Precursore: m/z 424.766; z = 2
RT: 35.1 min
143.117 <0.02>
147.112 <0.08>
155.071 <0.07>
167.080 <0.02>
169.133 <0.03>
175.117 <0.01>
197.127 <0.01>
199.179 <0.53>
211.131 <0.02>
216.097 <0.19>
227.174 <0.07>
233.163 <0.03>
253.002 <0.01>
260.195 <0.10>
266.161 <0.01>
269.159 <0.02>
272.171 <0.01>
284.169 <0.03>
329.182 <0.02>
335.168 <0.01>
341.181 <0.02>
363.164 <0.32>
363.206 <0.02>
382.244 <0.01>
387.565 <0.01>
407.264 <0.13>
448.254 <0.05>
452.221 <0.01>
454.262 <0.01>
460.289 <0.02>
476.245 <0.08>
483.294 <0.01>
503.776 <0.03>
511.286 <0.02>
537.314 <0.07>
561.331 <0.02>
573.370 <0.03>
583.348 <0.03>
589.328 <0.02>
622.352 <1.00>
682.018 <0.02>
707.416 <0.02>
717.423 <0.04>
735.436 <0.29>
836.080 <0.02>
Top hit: LISQFIK, probability 95%
Mods: none
Molecular formula: C41H69N9O10
Matched intensity: 79%
Bonds covered: 5 of 6
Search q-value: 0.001
Residues whose order the peaks leave open: S3-Q4
Peak assignments:
622.352: y5
199.179: a2
363.164: SQF internal
735.436: y6
216.097: SQ internal
407.264: y3
260.195: y2
476.245: ISQF internal
147.112: y1
227.174: b2
717.423: y6-H2O
589.328: b5
329.182: ISQ internal

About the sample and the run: organism=Arabidopsis thaliana. The study maps nitrogen-dependent interactomes of the SnRK1 and TOR kinase complexes in Arabidopsis PSB-D cell suspension cultures. Bait fusions were analysed by GSrhino affinity purification or TurboID proximity labeling, in triplicate, under 48 h nitrogen starvation or after 1 mM KNO3 repletion (15 min or 1 h), with wild-type or GFP-TurboID negative controls. Sample details: strain: PSB-D cell culture; material: cell suspension culture cells. Protease for the digest: trypsin. Measurements were performed with Q Exactive as the instrument.